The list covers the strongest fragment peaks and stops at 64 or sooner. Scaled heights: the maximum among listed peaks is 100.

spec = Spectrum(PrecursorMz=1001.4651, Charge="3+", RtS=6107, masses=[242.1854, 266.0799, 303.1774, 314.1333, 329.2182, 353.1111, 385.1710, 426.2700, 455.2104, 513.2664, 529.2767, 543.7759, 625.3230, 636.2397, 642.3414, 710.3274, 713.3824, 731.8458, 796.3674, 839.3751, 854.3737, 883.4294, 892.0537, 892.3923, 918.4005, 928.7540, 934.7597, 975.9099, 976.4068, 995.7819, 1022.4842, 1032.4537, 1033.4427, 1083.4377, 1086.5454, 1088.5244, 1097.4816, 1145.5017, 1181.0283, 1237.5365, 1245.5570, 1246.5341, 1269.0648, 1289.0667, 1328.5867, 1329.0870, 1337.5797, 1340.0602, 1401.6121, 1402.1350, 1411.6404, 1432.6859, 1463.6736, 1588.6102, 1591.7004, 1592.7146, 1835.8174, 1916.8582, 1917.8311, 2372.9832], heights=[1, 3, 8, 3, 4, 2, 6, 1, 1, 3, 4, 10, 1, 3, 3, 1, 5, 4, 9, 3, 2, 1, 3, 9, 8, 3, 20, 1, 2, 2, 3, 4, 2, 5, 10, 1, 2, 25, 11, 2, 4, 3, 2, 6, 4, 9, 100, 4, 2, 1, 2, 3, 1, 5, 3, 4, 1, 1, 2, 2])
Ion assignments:
y2 +QR	303.1774
y4 +PE	529.2767
y8	1086.5454
y8 2+	543.7759
y12 2+	731.8458
y13 +E	1591.7004
y13 2+	796.3674
y15 +ED	1835.8174
y15 2+	918.4005
y16 2+ +D	975.9099
y17 2+ +L	1032.4537
y19 2+ +PE	1145.5017
y20 2+ +A	1181.0283
y21 2+ +E	1245.5570
y22 2+ +S	1289.0667
y23 2+ +P	1337.5797
y23 3+	892.0537
y24 2+ +K	1401.6121
y24 3+	934.7597
b3 +SLK	329.2182
b4 +P	426.2700
b6 +SE	642.3414
b7 +A	713.3824
b13	1411.6404
b18	1916.8582
b22 2+	1237.5365
y7-NH3	883.4294
y23-H2O 2+	1328.5867
y23-NH3 2+	1329.0870
b6-NH3	625.3230
b17-H2O 2+	892.3923
p-NH3 3+	995.7819
internal LK	242.1854
internal PSE	314.1333
internal PSEA	385.1710
internal PELD	455.2104
y16 2+ isotope	976.4068
y13 isotope	1592.7146
Assignment: SLKPSEAPELDEDEGFGDWSQRPEQR
Chance of being right: 99%
Precursor mass error: +1.5 ppm
Share of listed intensity explained: 84%
Bonds covered: 14 of 25
Protein: Lymphocyte-specific protein 1 (LSP1, P33241)
Protein positions: 66-91
Species: Homo sapiens
Order taken from the database: S1-L2, P8-E9, E12-D13, G15-D18, W19-R22, P23-E24, Q25-R26

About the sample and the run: The sample is from Homo sapiens. Conditions of this sample: material: peripheral blood mononuclear cell nuclear extract; treatment: none (nuclear proteome); extract: nuclear extract, FASP digest; method: label-free, SAX fractionation; fraction: SAX pH 3. Ion dissociation was performed by HCD.